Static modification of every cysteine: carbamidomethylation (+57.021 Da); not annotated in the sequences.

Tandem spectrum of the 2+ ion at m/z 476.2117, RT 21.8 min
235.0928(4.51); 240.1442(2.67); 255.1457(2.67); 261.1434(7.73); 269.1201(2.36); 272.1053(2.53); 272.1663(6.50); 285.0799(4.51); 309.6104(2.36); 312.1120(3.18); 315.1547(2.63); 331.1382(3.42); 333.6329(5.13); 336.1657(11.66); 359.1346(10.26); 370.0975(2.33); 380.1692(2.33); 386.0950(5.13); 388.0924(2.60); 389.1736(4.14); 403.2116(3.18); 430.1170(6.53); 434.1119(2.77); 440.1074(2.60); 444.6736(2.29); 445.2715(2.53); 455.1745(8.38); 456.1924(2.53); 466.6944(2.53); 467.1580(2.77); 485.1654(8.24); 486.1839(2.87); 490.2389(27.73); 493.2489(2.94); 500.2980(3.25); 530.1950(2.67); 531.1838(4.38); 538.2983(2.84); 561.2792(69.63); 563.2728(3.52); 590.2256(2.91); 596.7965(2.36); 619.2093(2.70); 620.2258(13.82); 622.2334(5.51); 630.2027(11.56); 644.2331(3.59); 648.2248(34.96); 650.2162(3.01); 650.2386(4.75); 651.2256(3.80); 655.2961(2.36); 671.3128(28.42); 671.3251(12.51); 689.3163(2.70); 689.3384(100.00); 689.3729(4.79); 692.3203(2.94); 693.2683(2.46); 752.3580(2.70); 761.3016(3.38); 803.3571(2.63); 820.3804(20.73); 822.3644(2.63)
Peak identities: 272.1663 is y2 +PR; 403.2116 is y3 +M; 490.2389 is y4 +S; 561.2792 is y5 +A; 689.3384 is y6 +Q; 820.3804 is y7 +M; 255.1457 is y2-17; 671.3251 is y6-18; 336.1657 is y6-18^2; 803.3571 is y7-17; 235.0928 is a2
Suggested sequence: MMQASMPR
Estimated probability: 99%
Competing matches: none found
Chemical formula: C37H66N12O11S3
Calculated monoisotopic mass: 950.4136 Da
Mass error: -5.0 ppm
Share of listed intensity explained: 49%
Cleavages seen: 6 of 7
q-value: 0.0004
Peptide ends: one end was not made by the enzyme
Order not fixed by the main ion series: P7-R8

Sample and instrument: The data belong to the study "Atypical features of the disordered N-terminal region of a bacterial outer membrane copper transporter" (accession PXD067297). In terms of species, the sample is from Caulobacter vibrioides NA1000. Sample details: strain: NA1000; medium: PYE. Proteolysis was carried out with trypsin. These spectra were measured on timsTOF Pro.